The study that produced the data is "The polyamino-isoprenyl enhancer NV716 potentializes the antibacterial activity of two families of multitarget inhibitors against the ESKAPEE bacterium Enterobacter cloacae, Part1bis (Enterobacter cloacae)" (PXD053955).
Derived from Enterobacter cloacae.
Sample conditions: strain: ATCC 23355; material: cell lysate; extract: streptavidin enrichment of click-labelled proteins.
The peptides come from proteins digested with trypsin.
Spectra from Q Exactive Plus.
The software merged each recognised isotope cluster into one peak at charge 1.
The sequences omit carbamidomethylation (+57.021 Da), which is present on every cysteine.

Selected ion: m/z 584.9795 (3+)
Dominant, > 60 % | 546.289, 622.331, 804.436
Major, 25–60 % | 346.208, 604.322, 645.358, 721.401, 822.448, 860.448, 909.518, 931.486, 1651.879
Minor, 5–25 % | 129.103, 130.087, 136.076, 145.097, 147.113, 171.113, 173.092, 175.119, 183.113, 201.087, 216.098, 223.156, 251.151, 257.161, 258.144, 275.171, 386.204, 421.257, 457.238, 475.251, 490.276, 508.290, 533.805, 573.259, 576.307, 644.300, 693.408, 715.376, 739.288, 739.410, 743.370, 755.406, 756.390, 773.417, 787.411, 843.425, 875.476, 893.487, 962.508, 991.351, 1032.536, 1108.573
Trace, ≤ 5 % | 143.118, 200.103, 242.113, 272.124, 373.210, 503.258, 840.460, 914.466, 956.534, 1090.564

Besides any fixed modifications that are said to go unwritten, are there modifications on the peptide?
No, nothing to report.

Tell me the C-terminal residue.
That is lysine (K).

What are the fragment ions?
622.331 b6+, 804.436 b8-H2O+, 546.289 y5+, 721.401 b7+, 645.358 y6+, 860.448 y8+, 822.448 b8+, 931.486 y9+, 604.322 b12++, 346.208 y3+, 1032.536 y10+, 875.476 b9-H2O+, 475.251 y4+, 893.487 b9+, 251.151 b2+, 756.390 y7-NH3+, 773.417 y7+, 421.257 b4+, 223.156 a2+, 216.098 internal SQ, 1108.573 b11+, 129.103 y1-H2O+, 147.113 y1+, 490.276 b5-H2O+, 693.408 a7+, 258.144 y2-NH3+, 457.238 y4-H2O+, 508.290 b5+, 173.092 internal TA, 962.508 b10-H2O+, 275.171 y2+, 843.425 y8-NH3+, 201.087 internal AE, 130.087 y1-NH3+, 755.406 y7-H2O+, 145.097 internal TA-CO, 257.161 y2-H2O+, 386.204 internal NVTA, 171.113 internal IG, 143.118 internal IG-CO, 272.124 internal AEA, 1090.564 b11-H2O+, 200.103 internal AQ, 914.466 y9-NH3+

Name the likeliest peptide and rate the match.
  HIGLSNVTASQVAEAQK: very high

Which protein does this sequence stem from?
Oxidoreductase (TUM16652_03340, A0ABD0BJL9), residues 161 to 177; number of other genes with the same peptide: 1.

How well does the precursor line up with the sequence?
By calculation the m/z is 584.9795, which means an error of 0.0 ppm.

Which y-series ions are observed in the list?
y1, y2, y3, y4, y5, y6, y7, y8, y9 and y10.